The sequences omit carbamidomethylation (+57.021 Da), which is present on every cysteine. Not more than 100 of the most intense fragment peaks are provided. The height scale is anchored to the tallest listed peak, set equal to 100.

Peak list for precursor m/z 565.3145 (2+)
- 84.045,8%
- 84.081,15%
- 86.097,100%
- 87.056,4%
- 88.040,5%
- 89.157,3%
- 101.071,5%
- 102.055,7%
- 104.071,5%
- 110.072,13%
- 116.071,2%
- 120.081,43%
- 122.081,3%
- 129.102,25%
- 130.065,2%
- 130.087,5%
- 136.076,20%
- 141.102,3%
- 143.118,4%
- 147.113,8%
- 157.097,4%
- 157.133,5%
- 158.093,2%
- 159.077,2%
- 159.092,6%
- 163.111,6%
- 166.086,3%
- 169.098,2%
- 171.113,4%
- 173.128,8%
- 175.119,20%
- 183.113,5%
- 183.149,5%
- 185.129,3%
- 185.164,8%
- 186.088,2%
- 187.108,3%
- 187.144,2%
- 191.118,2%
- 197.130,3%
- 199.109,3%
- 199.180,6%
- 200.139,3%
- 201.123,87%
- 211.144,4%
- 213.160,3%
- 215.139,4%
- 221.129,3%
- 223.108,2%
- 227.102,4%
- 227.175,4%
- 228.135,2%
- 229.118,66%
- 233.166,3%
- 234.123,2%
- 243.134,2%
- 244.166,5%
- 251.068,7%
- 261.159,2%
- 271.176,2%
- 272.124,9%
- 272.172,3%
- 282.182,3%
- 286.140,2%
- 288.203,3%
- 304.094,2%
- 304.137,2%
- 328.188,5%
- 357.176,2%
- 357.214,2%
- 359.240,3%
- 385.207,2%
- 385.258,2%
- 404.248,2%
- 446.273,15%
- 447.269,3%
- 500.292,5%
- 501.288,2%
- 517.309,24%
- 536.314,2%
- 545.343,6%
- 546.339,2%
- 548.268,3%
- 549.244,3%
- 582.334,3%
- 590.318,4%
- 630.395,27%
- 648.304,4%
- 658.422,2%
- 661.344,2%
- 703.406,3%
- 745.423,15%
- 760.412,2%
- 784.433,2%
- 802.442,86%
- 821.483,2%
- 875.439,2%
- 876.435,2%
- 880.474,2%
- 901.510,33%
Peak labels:
ion	m/z
imm. L/I	86.097
a1	88.040
VG-CO internal	129.102
VG internal	157.097
LA-CO internal	157.133
y1-NH3	158.093
AS internal	159.077
y1	175.119
LA internal	185.129
LV-CO internal	185.164
a2	201.123
LV internal	213.160
b2	229.118
y2-NH3	271.176
VGD internal	272.124
GDL internal	286.140
y2	288.203
b3	328.188
GDLA internal	357.176
a4	357.214
y3	359.240
b4	385.207
y4	446.273
y5	517.309
y6	630.395
y7	745.423
y8-H2O	784.433
y8	802.442
y9	901.510
ID: DLVGDLASAIR
Confidence in the match: 0.99
Other contenders: none in contention
Modified residues: none
Elemental formula: C48H84N14O17
Matched intensity: 63%
Bond coverage: 9 of 10
Observed mass: 1128.614 Da
Order not fixed by the main ion series: D1-L2

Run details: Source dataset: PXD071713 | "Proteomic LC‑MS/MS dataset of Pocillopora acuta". Organism(s): Pocillopora acuta. Sample conditions: material: whole larvae (pool of 10); time: stage 4 settler. The proteins had been digested by trypsin. Fragmentation: HCD; instrument: Q Exactive HF.